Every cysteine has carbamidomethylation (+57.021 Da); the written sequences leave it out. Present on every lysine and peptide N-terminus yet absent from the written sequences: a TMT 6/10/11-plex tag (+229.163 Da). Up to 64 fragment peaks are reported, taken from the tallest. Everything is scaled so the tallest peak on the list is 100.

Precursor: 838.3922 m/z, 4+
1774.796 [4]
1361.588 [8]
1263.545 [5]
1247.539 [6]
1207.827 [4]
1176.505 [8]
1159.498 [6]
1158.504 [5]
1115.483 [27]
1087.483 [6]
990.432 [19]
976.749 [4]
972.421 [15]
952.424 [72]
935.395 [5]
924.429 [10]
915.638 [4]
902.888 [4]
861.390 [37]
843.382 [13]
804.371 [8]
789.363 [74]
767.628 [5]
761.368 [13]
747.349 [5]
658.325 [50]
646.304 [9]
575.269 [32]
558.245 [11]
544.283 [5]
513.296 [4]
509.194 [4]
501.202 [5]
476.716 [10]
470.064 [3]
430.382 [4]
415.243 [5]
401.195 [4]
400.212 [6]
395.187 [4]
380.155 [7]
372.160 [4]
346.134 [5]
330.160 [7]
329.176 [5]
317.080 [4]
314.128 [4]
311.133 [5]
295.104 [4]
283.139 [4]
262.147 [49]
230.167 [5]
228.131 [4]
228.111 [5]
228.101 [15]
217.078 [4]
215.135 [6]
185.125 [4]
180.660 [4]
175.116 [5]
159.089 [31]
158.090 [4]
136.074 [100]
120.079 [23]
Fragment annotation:
y1 +R 175.116
y2 +S 262.147
y5 +PTD 575.269
y6 +A 646.304
y7 +T 747.349
y8 +G 804.371
y9 +G 861.390
y10 +E 990.432
y11 +W 1176.505
y12 +A 1247.539
y13 +N 1361.588
b2 +NA 415.243
b3 +E 544.283
b4 +N 658.325
b5 +M 789.363
b6 +Y 952.424
b7 +Y 1115.483
y1-NH3 158.090
y5-NH3 558.245
y9-H2O 843.382
y10-H2O 972.421
y11-H2O 1158.504
b6-NH3 935.395
a5 761.368
a6 924.429
a7 1087.483
int LA 185.125
int LT 215.135
int SE 217.078
int LN 228.131
int YF-CO 283.139
int MY 295.104
int YF 311.133
int PTD 314.128
int TLN 329.176
int SEL 330.160
int NAW 372.160
int TLNA 400.212
int SELA 401.195
int NAWE 501.202
F immonium 120.079
Y immonium 136.074
W immonium 159.089
cleaved tag 230.167
y11-H2O 13C 1159.498
Sequences that fit:
1. NAENMYYFSELALTLNAWEGGTAPTDSR	secure
Monoisotopic mass: 3349.5764 Da
Precursor error: -10.9 ppm
Bonds covered: 17 of 27
From protein: Oxysterol-binding protein 1 (Osbp, Q3B7Z2)
Taxon: Mus musculus
Measured neutral mass: 3349.540 Da

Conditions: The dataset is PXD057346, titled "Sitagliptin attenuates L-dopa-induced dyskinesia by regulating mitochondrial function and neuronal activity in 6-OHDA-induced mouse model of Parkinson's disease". The sample is from Mus musculus. The study tests whether sitagliptin, an antidiabetic drug, reduces L-dopa-induced dyskinesia in a mouse model of Parkinson's disease made by unilateral 6-OHDA lesion. Lesioned mice received L-dopa with vehicle or with sitagliptin for 11 days, and striatal proteomes were compared by TMT 11-plex labelling with high-pH fractionation. Sample details: run type: fraction series; material: striatum; mixed conditions: vehicle + L-dopa and sitagliptin + L-dopa; fraction: fraction 07. The protein sample was treated with trypsin for digestion. Note that the data were acquired on Orbitrap Exploris 240 with HCD fragmentation.